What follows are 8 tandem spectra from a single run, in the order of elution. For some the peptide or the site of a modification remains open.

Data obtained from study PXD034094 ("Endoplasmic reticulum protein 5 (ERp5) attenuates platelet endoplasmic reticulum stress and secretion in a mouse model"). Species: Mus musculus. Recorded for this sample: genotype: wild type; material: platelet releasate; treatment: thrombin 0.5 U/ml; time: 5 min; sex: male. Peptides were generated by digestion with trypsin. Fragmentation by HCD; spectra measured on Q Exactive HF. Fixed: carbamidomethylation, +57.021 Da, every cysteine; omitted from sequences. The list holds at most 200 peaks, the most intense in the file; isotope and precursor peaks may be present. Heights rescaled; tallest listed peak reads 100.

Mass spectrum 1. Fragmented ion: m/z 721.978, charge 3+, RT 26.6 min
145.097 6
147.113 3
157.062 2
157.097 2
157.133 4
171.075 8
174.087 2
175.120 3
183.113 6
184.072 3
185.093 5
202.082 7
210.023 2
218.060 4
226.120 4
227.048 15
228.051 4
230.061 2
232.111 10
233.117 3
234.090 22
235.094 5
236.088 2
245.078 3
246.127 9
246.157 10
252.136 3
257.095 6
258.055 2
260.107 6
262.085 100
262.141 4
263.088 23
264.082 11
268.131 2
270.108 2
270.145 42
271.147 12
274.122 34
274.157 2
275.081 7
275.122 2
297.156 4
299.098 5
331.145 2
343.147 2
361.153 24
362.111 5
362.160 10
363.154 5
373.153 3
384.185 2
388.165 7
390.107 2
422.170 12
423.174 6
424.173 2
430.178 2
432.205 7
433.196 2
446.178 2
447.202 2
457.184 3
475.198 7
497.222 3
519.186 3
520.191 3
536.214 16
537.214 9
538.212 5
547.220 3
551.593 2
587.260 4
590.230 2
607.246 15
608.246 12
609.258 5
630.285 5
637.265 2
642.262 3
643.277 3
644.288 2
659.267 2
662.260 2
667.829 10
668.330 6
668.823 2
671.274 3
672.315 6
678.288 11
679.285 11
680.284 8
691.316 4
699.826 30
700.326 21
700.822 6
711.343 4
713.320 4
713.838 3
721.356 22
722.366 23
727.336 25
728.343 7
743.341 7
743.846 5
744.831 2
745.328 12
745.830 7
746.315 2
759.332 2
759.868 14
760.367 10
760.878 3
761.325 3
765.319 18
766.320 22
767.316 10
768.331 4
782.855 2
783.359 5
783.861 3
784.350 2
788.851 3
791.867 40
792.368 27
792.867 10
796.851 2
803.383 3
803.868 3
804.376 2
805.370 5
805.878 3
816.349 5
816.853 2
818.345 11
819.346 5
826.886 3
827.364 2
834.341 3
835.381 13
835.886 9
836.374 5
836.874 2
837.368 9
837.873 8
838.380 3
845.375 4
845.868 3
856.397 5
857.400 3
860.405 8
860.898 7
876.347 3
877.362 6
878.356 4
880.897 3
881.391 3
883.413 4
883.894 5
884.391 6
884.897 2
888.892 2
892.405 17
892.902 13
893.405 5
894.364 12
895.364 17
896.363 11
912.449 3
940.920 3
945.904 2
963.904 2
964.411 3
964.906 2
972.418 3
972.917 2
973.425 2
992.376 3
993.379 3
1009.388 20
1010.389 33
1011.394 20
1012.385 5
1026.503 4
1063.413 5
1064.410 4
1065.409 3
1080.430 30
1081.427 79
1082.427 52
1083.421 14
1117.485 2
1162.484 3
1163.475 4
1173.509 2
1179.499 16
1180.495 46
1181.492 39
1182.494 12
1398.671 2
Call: LCNSP[+15.9949]SPQM[+15.9949]NGKPCEGEAR
Match probability: 40%
Fragment annotation: y1 175.120, a2 246.127, y2 246.157, b2 274.122, b2 iso1 275.122, y6^2+ 361.153, b3 388.165, a4 447.202, b4-H2O 457.184, b4 475.198, b13-H2O^2+ 713.320, y13^2+ 745.328, y13^2+ iso1 745.830, y14^2+ 788.851, y7 818.345, y7 iso1 819.346, y15^2+ 845.375, y16^2+ 888.892, b16^2+ 895.364, y17^2+ 945.904

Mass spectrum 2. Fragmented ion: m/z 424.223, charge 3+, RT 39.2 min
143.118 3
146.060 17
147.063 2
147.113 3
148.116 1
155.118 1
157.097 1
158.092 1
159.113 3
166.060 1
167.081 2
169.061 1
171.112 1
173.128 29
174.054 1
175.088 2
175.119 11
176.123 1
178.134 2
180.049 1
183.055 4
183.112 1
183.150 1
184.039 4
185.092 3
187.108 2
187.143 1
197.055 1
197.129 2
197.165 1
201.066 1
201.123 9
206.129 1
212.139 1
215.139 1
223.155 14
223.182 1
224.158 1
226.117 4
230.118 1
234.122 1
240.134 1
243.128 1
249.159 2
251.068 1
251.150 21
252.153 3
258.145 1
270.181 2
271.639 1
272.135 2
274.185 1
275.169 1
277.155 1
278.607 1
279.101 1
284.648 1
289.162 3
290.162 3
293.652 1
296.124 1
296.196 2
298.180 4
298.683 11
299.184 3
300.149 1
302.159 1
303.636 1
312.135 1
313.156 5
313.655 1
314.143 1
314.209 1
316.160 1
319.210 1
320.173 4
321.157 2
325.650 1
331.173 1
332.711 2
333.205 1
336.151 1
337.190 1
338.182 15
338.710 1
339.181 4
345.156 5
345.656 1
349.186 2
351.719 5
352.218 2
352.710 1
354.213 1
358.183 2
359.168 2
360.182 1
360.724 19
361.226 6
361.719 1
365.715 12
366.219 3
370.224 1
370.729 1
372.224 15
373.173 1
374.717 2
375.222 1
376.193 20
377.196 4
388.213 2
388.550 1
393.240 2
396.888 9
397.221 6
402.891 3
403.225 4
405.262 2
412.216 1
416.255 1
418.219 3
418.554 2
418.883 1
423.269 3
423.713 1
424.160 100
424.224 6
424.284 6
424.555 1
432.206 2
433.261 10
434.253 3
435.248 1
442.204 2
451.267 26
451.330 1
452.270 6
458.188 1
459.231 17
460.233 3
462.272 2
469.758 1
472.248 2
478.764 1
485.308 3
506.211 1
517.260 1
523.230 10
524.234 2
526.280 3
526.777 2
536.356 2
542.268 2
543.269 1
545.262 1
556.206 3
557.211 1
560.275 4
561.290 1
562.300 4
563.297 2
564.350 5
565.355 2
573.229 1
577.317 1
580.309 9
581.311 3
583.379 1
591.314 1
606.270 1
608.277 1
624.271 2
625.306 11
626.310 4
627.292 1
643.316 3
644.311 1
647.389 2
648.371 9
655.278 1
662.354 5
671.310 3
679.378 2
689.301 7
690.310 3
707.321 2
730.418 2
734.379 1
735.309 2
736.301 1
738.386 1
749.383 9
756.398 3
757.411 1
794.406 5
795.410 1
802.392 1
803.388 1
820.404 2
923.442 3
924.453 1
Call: HLSLLTT[-18.0106]M[+15.9949]SNR
Match probability: 65%
Close rivals: HLSLLT[-18.0106]TM[+15.9949]SNR (prob. 20%)
Taxon: Mus musculus
Fragment annotation (first sequence): y1-NH3 158.092, y1 175.119, y1 iso1 176.123, a2 223.155, a2 iso1 224.158, b2 251.150, b2 iso1 252.153, y5-CH4SO^2+ 271.639, y2-NH3 272.135, y2 289.162, int. LSL-H2O 296.196, y5^2+ 303.636, int. LSL 314.209, b3-H2O 320.173, b6^2+ 333.205, b3 338.182, y6-H2O^2+ 345.156, y6-H2O^2+ iso1 345.656, y3-H2O 358.183, y3-NH3 359.168, b7-H2O^2+ 365.715, b7-H2O^2+ iso1 366.219, b7^2+ 374.717, b7^2+ iso1 375.222, y3 376.193, y3 iso1 377.196, prec-CH4SO^3+ 402.891, prec-CH4SO^3+ iso1 403.225, prec-H2O^3+ 418.219, prec-H2O^3+ iso1 418.554, a4 423.269, prec^3+ 424.224, prec^3+ iso1 424.555, b4 451.267, b4 iso1 452.270, y4-CH4SO 459.231, y4-CH4SO iso1 460.233, y4 523.230, y4 iso1 524.234, a5 536.356, y5-CH4SO 542.268, y5-CH4SO iso1 543.269, b5 564.350, b5 iso1 565.355, y5 606.270, y6-CH4SO 643.316, b6-H2O 647.389, y6-H2O 689.301, y6-H2O iso1 690.310, y6 707.321, b7-H2O 730.418, y7-CH4SO 756.398, y7-H2O 802.392, y7 820.404

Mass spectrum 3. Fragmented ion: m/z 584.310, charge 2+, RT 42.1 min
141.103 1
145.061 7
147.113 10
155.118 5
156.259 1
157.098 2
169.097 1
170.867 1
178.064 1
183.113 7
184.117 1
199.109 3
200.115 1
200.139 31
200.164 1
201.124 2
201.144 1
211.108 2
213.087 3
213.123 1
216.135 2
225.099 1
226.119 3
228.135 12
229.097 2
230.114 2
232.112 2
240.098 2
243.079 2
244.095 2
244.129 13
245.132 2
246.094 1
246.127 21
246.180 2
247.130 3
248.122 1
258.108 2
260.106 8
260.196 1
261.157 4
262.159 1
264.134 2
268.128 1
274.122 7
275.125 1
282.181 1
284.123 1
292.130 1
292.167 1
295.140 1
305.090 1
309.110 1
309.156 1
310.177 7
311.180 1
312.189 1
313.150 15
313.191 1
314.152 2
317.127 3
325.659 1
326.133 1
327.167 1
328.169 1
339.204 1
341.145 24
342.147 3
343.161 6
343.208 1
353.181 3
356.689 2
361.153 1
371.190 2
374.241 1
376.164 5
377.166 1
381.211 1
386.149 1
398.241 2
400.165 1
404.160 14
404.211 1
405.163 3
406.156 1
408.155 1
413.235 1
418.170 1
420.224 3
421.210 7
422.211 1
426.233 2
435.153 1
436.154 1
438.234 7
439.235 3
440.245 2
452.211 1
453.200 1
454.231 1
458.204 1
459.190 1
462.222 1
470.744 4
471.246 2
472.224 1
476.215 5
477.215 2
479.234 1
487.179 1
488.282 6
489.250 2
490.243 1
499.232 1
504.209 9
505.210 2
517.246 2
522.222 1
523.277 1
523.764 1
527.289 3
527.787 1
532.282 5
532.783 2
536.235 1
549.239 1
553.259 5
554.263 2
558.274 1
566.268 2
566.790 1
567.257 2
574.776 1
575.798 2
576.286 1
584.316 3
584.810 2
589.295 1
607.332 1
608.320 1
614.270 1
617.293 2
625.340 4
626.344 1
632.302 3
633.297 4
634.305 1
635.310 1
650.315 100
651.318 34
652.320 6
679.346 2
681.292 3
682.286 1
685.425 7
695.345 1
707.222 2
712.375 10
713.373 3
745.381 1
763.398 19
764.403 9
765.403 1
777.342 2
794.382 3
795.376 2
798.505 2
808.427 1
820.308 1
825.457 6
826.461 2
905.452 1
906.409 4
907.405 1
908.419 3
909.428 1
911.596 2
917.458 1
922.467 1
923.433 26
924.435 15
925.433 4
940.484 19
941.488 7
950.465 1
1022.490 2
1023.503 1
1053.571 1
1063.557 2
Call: NLDLSHNNLK
Match probability: 99%
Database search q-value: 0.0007
Taxon: Mus musculus
Specificity: one end was not made by the enzyme
Residues whose order the peaks leave open: none
Fragment annotation: y1 147.113, a2 200.139, a2 iso1 201.144, b2-NH3 211.108, b2 228.135, y2 260.196, b3-NH3 326.133, b3 343.161, y6^2+ 356.689, y3 374.241, y7^2+ 413.235, b4-H2O 438.234, b4-H2O iso1 439.235, y8^2+ 470.744, y8^2+ iso1 471.246, int. HNNL 479.234, y4 488.282, y9^2+ 527.289, y9^2+ iso1 527.787, prec-NH3^2+ 575.798, y5-NH3 608.320, y5 625.340, y5 iso1 626.344, y6-NH3 695.345, y6 712.375, y6 iso1 713.373, b7-NH3 777.342, b7 794.382, y7-NH3 808.427, y7 825.457, y7 iso1 826.461, b8 908.419, b8 iso1 909.428, y8-H2O 922.467, y8 940.484, y8 iso1 941.488, y9 1053.571

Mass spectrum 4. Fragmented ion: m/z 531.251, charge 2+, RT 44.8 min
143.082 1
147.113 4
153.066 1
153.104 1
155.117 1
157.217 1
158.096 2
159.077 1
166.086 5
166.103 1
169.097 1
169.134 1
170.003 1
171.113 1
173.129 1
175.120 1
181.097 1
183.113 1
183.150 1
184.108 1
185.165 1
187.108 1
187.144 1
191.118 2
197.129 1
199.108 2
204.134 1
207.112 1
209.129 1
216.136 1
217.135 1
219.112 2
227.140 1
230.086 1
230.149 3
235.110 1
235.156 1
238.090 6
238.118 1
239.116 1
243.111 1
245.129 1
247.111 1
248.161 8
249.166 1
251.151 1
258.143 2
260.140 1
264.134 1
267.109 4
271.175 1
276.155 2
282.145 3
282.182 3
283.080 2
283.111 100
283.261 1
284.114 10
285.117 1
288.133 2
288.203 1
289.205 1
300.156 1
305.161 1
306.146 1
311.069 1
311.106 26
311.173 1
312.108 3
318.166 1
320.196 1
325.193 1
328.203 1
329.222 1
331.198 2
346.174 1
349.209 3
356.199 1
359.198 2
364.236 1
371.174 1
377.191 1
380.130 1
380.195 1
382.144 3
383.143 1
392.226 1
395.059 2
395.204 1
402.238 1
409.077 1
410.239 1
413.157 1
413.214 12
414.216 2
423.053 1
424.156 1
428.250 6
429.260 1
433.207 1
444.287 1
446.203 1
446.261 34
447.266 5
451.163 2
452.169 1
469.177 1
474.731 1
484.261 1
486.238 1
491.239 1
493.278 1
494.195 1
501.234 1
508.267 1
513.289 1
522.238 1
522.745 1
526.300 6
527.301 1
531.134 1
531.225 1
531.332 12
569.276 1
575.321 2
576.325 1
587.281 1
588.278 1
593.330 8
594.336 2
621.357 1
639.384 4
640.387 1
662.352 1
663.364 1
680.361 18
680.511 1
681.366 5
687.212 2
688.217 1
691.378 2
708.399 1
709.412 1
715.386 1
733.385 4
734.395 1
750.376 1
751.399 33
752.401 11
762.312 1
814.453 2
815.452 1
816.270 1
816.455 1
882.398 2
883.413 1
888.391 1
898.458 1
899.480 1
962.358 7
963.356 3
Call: M[+31.9898]FASFPTTK
Match probability: 90%
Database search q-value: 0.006
Residues whose order the peaks leave open: M1-F2
Fragment annotation: y1 147.113, int. AS 159.077, int. PT-CO 171.113, int. PT-H2O 181.097, int. FA-CO 191.118, int. PT 199.108, int. FP-CO 217.135, int. FA 219.112, y2-H2O 230.149, int. FP 245.129, y2 248.161, y2 iso1 249.166, int. PTT-H2O 282.145, a2 283.111, a2 iso1 284.114, a2 iso2 285.117, int. FAS-H2O 288.133, int. PTT 300.156, int. FAS 306.146, b2 311.106, b2 iso1 312.108, y3-H2O 331.198, int. FPT 346.174, y3 349.209, b3 382.144, y4-H2O 428.250, int. SFPT 433.207, y4 446.261, y4 iso1 447.266, b4-H2O 451.163, b4-H2O iso1 452.169, b4 469.177, y5-H2O 575.321, y5-H2O iso1 576.325, y5 593.330, y5 iso1 594.336, y6-H2O 662.352, y6 680.361, y6 iso1 681.366, y7-H2O 733.385, y7-H2O iso1 734.395, y7 751.399, y7 iso1 752.401

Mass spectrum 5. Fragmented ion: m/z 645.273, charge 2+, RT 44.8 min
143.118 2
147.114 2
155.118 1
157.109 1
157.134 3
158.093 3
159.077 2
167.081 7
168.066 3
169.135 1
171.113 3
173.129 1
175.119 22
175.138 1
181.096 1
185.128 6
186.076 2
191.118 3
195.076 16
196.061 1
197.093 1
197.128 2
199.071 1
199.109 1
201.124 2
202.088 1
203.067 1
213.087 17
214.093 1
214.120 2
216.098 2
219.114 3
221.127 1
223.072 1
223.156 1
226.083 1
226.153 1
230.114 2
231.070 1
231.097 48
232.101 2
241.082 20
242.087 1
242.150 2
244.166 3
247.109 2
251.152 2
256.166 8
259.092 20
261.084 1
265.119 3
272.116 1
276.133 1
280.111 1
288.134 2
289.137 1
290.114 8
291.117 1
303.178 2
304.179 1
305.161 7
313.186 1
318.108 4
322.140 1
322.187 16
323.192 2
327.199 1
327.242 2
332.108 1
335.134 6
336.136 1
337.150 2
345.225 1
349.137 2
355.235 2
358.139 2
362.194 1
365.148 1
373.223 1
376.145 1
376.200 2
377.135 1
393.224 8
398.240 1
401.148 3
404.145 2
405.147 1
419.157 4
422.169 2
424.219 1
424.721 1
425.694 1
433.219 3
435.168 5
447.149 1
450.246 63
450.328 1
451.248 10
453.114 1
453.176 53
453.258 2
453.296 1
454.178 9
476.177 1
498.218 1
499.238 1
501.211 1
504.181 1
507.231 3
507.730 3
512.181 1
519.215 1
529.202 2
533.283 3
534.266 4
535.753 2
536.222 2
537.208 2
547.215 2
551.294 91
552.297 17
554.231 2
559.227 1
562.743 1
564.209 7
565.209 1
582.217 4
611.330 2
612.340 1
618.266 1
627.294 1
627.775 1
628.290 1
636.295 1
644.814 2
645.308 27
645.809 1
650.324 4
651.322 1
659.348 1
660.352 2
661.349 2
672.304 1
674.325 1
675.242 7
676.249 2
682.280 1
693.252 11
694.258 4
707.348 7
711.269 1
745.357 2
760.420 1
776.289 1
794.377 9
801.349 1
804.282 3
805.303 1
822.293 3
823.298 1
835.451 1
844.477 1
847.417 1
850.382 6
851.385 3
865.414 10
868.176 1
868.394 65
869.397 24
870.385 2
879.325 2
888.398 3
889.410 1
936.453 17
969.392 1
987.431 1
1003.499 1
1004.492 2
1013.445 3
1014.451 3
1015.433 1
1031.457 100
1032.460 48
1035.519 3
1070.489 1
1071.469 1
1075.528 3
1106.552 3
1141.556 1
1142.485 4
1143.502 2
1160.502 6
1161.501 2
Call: EEYN[-17.0265]GYTGAFR
Match probability: 70%
Fragment annotation: y1-H2O 157.109, y1-NH3 158.093, int. TG 159.077, y1 175.119, int. AF-CO 191.118, int. AF 219.114, int. TGA 230.114, a2 231.097, a2 iso1 232.101, b2-H2O 241.082, b2-H2O iso1 242.087, int. YT-H2O 247.109, b2 259.092, int. YT 265.119, int. GAF 276.133, y2-H2O 304.179, y2-NH3 305.161, int. YN[-17.0265]G 318.108, int. GYT 322.140, y2 322.187, y2 iso1 323.192, y3-NH3 376.200, y3 393.224, b3-H2O 404.145, int. N[-17.0265]GYT 419.157, y8-H2O^2+ 425.694, y4-NH3 433.219, int. EYN[-17.0265]G 447.149, y4 450.246, y4 iso1 451.248, y9-H2O^2+ 507.231, y9-H2O^2+ iso1 507.730, y5-H2O 533.283, y5-NH3 534.266, y5 551.294, y5 iso1 552.297, b7-H2O 822.293, b7-H2O iso1 823.298, y8-H2O 850.382, y8-H2O iso1 851.385, y8 868.394, y8 iso1 869.397, y9-H2O 1013.445, y9-H2O iso1 1014.451, y9 1031.457, y9 iso1 1032.460, y10-H2O 1142.485, y10 1160.502, y10 iso1 1161.501

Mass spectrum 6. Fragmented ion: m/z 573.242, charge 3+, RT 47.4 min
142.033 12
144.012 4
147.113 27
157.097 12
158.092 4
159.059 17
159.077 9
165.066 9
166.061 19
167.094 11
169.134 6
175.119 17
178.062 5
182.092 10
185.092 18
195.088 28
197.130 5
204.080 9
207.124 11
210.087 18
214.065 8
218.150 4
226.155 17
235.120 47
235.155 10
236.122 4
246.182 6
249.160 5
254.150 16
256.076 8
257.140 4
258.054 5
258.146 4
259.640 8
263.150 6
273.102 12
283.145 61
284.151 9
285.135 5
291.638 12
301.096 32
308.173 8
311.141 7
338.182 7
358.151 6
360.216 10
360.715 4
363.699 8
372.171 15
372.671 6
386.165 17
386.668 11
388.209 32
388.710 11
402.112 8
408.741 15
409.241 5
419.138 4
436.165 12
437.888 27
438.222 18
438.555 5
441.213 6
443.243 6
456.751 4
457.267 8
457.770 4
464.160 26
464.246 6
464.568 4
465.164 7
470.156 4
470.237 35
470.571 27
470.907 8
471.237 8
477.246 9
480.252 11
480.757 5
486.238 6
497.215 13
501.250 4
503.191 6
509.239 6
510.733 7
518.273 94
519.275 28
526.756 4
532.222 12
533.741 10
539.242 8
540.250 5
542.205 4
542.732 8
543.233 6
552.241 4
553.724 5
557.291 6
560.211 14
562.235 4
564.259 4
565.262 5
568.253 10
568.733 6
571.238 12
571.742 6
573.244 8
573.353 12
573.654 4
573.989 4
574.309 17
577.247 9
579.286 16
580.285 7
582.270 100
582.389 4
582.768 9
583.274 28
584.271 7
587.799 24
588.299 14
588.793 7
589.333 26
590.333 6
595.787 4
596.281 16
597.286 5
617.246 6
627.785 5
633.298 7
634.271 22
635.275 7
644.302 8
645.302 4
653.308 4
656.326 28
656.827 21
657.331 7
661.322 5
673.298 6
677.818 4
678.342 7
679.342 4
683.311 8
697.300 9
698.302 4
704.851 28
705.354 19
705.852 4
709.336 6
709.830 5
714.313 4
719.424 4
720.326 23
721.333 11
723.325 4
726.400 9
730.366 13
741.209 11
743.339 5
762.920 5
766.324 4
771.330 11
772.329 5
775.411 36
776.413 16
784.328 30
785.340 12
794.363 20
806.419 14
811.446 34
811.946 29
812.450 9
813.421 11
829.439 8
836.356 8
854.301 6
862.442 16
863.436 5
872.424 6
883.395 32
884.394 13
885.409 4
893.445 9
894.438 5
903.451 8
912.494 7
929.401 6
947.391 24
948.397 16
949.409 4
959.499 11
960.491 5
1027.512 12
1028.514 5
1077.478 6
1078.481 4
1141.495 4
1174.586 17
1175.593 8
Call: [+26.0157]-CNYLGHYSDPM[+15.9949]YR
Match probability: 85%
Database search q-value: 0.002
Taxon: Mus musculus
Residues whose order the peaks leave open: none
Fragment annotation: y1-NH3 158.092, a1 159.059, y1 175.119, y4-CH4SO^2+ 259.640, a2 273.102, y4^2+ 291.638, b2 301.096, int. LGH 308.173, y2 338.182, int. GHY 358.151, b6^2+ 386.165, b6^2+ iso1 386.668, a3 436.165, b3 464.160, b3 iso1 465.164, int. YLGH 471.237, int. HYSD 503.191, y8-CH4SO^2+ 510.733, y4-CH4SO 518.273, y4-CH4SO iso1 519.275, y9-CH4SO^2+ 539.242, y8^2+ 542.732, y8^2+ iso1 543.233, b4-NH3 560.211, y9-H2O^2+ 562.235, y4-H2O 564.259, b9^2+ 568.733, y9^2+ 571.238, y9^2+ iso1 571.742, prec^3+ 573.244, b4 577.247, y4 582.270, y4 iso1 583.274, y10-CH4SO^2+ 595.787, b10^2+ 617.246, y10^2+ 627.785, y5-CH4SO 633.298, b5 634.271, b5 iso1 635.275, y5 697.300, y5 iso1 698.302, y12^2+ 766.324, b6 771.330, b6 iso1 772.329, y6 784.328, y7-CH4SO 883.395, y7-CH4SO iso1 884.394, y7 947.391, y7 iso1 948.397, y9-CH4SO 1077.478, y9-CH4SO iso1 1078.481

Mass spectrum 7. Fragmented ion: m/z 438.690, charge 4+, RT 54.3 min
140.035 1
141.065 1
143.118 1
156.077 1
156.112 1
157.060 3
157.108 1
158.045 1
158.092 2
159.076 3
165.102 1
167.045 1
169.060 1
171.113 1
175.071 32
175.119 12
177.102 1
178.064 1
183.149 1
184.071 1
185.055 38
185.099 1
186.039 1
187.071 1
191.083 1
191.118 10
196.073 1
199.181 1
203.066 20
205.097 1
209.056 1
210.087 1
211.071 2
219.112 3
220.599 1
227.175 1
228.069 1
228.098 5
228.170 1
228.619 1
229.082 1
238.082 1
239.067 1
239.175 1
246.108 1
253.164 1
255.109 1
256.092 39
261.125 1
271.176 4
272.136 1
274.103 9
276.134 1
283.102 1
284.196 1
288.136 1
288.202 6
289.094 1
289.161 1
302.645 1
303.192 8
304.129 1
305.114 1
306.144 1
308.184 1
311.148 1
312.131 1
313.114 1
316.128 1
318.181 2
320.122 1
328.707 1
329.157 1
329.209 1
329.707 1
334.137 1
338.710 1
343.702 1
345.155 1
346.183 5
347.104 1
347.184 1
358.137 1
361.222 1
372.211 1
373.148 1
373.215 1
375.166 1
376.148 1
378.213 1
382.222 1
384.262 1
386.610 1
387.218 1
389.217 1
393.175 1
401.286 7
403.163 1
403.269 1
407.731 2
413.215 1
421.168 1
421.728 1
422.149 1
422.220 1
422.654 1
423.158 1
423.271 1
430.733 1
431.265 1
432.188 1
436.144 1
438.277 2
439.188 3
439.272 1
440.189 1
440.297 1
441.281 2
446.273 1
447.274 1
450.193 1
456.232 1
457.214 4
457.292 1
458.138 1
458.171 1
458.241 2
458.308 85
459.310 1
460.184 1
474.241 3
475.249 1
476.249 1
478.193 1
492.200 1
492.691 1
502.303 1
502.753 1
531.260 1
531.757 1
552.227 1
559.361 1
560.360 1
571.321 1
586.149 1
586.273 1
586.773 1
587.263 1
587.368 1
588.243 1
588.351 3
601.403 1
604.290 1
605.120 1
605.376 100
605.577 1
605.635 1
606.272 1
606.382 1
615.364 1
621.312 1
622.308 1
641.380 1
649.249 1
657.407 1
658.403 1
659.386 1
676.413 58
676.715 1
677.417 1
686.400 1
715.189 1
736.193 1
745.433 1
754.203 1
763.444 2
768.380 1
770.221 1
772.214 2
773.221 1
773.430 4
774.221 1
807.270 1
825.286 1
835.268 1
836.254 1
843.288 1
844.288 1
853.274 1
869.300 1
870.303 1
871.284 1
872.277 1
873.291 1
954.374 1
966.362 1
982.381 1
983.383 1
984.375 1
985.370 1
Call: GECQSEGVLFFQGNR, carrying an aluminium ion in place of three protons (+23.958 Da) at an undetermined site
Match probability: 40%
Fragment annotation: y1-H2O 157.108, y1-NH3 158.092, a2 159.076, b2-H2O 169.060, y1 175.119, b2 187.071, y2-NH3 272.136, y2 289.161, y5-NH3^2+ 302.645, y3-NH3 329.157, y3 346.183, b3 347.104, y3 iso1 347.184, y4-H2O 456.232, y4-NH3 457.214, b4-NH3 458.138, y4 474.241, y4 iso1 475.249, y4 iso2 476.249, y10-NH3^2+ 587.263, y5 621.312, b6 715.189, b7-H2O 754.203, y6 768.380, b7 772.214, b7 iso1 773.221, b7 iso2 774.221, a8 843.288, a8 iso1 844.288, b8-H2O 853.274, b8 871.284, b9-H2O 966.362, b9 984.375, b9 iso1 985.370

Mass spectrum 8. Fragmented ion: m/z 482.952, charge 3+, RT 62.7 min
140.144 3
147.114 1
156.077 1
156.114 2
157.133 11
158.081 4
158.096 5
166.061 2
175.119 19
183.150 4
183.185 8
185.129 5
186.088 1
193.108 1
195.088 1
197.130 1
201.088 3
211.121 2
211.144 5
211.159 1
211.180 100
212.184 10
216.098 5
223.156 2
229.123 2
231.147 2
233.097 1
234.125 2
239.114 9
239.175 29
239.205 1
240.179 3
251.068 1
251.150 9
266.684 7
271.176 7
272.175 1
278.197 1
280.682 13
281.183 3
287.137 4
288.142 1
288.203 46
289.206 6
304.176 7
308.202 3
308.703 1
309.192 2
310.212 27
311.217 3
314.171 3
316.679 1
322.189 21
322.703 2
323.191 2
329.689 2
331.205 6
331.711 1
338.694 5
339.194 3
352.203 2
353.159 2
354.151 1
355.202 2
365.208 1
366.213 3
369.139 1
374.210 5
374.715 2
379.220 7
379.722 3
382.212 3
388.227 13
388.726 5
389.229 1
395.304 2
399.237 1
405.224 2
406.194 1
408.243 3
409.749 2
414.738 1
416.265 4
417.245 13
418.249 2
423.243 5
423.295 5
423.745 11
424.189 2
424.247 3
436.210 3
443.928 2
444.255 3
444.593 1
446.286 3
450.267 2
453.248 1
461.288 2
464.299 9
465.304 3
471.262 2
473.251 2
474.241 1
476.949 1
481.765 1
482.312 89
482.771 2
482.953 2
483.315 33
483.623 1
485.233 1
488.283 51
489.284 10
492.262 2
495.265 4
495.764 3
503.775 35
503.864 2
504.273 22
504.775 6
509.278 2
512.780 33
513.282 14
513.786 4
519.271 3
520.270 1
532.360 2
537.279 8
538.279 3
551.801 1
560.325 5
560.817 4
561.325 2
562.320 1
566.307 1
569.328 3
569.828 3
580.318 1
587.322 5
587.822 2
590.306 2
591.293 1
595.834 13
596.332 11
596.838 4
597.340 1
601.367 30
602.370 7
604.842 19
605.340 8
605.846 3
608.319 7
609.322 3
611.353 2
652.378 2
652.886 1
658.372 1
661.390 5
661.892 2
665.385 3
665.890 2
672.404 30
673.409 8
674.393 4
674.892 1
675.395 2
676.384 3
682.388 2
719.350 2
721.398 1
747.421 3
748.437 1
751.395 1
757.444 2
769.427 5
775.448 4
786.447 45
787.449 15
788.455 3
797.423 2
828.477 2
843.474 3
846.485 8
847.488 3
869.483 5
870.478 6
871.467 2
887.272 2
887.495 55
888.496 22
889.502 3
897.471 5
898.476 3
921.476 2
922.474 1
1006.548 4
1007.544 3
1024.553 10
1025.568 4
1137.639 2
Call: [+26.0157]-VLALHTNALAELR
Match probability: 85%
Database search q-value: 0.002
Taxon: Mus musculus
Residues whose order the peaks leave open: V1-L2
Fragment annotation: int. LA-CO 157.133, y1 175.119, int. LA 185.129, int. NA 186.088, int. AE 201.088, int. HT-CO 211.121, a2 211.180, a2 iso1 212.184, int. TN 216.098, int. LH-CO 223.156, int. HT 239.114, b2 239.175, b2 iso1 240.179, int. LH 251.150, y2-NH3 271.176, b5^2+ 280.682, b5^2+ iso1 281.183, int. TNA 287.137, int. TNA iso1 288.142, y2 288.203, y2 iso1 289.206, b3 310.212, b3 iso1 311.217, int. LAE 314.171, int. ALH 322.189, int. ALH iso1 323.191, b6^2+ 331.205, int. HTN 353.159, b7-H2O^2+ 379.220, b7-H2O^2+ iso1 379.722, b7^2+ 388.227, b7^2+ iso1 388.726, b7^2+ iso2 389.229, a4 395.304, y3-H2O 399.237, b8-H2O^2+ 414.738, y3 417.245, y3 iso1 418.249, b4 423.295, b8^2+ 423.745, b8^2+ iso1 424.247, y8^2+ 444.255, prec-H2O^3+ 476.949, prec^3+ 482.953, y4 488.283, y4 iso1 489.284, y9-H2O^2+ 503.775, y9-H2O^2+ iso1 504.273, y9-H2O^2+ iso2 504.775, y9^2+ 512.780, y9^2+ iso1 513.282, y9^2+ iso2 513.786, y10^2+ 569.328, y10^2+ iso1 569.828, y11-H2O^2+ 595.834, y11-H2O^2+ iso1 596.332, y11-H2O^2+ iso2 596.838, y11-H2O^2+ iso3 597.340, y5 601.367, y5 iso1 602.370, y11^2+ 604.842, y11^2+ iso1 605.340, y11^2+ iso2 605.846, y12-H2O^2+ 652.378, y12-H2O^2+ iso1 652.886, y6 672.404, y6 iso1 673.409, y7-NH3 769.427, b7 775.448, y7 786.447, y7 iso1 787.449, y7 iso2 788.455, b8-H2O 828.477, b8 846.485, b8 iso1 847.488, y8-H2O 869.483, y8 887.495, y8 iso1 888.496, y8 iso2 889.502, y9-H2O 1006.548, y9-H2O iso1 1007.544, y9 1024.553, y10 1137.639